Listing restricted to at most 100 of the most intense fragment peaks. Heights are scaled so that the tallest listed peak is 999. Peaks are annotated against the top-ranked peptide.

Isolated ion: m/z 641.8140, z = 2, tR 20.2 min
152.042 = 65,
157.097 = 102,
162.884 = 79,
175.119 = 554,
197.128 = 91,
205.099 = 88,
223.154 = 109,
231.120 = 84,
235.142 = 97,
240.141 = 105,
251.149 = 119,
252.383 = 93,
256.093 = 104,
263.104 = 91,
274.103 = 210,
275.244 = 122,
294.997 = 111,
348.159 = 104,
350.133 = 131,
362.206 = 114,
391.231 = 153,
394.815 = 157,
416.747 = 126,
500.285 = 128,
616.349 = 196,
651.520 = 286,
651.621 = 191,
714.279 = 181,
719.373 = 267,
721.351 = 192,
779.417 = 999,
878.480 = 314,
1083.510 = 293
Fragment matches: 175.12 = y1; 256.09 = b3-18; 274.10 = b3; 616.35 = y5; 779.42 = y6; 878.48 = y7
Call: DGTMVYAQNKR [0.99]
Molecular formula: C53H87N17O18S
Monoisotopic mass: 1281.6136 Da
Error: -0.1 ppm
Matched intensity: 39%
Backbone bonds with an ion: 5 of 10
Peptide ends: one end was not made by the enzyme

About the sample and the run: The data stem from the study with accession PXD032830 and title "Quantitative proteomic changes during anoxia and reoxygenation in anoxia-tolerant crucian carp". Digestion of the proteins employed trypsin. Instrument = Q Exactive.